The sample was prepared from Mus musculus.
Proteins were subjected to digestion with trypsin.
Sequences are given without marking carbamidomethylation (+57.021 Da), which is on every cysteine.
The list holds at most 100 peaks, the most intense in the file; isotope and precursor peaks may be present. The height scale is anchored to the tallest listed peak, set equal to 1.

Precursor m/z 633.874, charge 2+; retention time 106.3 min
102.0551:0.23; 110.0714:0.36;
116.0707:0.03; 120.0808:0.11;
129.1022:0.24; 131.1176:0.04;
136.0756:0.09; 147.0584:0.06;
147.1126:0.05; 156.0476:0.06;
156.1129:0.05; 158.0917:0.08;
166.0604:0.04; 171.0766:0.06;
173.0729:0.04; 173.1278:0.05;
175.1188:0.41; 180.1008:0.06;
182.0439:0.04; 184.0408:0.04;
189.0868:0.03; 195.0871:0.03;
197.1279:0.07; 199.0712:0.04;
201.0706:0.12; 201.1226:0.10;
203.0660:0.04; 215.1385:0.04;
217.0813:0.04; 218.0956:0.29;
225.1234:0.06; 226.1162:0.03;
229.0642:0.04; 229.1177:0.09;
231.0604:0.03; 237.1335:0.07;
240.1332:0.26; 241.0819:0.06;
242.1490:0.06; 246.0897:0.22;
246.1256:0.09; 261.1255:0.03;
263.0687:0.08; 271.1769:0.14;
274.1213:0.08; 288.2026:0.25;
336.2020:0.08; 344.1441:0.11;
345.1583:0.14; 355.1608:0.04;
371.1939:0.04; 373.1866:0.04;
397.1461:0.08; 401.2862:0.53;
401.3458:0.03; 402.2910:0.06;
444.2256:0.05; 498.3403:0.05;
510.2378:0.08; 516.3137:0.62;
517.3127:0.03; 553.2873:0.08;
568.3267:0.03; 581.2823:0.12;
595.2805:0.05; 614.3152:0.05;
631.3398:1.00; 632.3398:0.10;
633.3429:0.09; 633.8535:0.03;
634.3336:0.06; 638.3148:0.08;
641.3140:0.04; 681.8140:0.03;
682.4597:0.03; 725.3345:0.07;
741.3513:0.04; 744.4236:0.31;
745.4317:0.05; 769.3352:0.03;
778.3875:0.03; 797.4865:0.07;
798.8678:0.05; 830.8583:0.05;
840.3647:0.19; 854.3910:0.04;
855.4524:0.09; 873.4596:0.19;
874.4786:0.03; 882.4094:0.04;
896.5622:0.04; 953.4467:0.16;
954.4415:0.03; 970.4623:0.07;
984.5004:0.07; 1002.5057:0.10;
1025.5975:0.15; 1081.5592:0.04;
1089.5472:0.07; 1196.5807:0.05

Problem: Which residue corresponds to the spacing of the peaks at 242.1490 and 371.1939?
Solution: The spacing comes out at 129.0449. That corresponds to glutamate (E), residue mass 129.0426.

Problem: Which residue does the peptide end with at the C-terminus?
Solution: Arginine, written R.

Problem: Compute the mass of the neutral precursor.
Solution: 1265.733 Da, which is the difference m/z − 1.00728 multiplied by 2.

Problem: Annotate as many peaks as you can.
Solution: 175.1188: y1 | 288.2026: y2 | 401.2862: y3 | 498.3403: y4 | 682.4597: y6 | 797.4865: y7 | 896.5622: y8 | 1025.5975: y9 | 242.1490: b2 | 371.1939: b3 | 158.0917: y1-NH3 | 271.1769: y2-NH3 | 568.3267: y10-H2O^2 | 225.1234: b2-NH3 | 638.3148: b6-H2O | 102.0551: imm(E) | 402.2910: y3 iso1

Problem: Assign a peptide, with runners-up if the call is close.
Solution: IQEVDALPILR
Conf.: very strong

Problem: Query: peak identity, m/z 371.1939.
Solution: m/z: 371.1939 | Ion: b3 | Description: the first 3 residues (IQE), charge 1+

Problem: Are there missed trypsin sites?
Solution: No missed sites.

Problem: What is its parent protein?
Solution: Amino acid permease/ SLC12A domain-containing protein (Q8C6Y2), residues 52 to 62.